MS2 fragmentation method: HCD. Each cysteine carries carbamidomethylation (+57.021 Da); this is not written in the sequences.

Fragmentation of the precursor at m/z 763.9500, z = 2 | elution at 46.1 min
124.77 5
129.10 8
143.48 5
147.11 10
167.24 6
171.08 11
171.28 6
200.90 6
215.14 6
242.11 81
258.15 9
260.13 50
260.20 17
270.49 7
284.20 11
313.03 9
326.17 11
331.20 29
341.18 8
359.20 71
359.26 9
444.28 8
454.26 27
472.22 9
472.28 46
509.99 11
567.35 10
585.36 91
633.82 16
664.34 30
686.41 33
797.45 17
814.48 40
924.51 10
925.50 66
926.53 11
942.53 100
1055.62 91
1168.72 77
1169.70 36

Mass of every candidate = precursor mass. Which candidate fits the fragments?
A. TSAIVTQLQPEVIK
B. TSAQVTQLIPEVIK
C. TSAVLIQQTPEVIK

It's C: TSAVLIQQTPEVIK. The b and y ions that match come to 9 for A, 6 for B and 12 for C.

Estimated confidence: 99%
Fragment annotation: y1-18 at 129.10 | y1 at 147.11 | b2-18 at 171.08 | b3-18 at 242.11 | int SAV at 258.15 | b3 at 260.13 | y2 at 260.20 | int AVL at 284.20 | int PEV at 326.17 | a4 at 331.20 | b4-18 at 341.18 | b4 at 359.20 | y3 at 359.26 | b5-18 at 454.26 | b5 at 472.28 | b6-18 at 567.35 | b6 at 585.36 | y6 at 686.41 | y7-17 at 797.45 | y7 at 814.48 | b9-18 at 924.51 | b9-17 at 925.50 | b9 at 942.53 | y9 at 1055.62 | y10 at 1168.72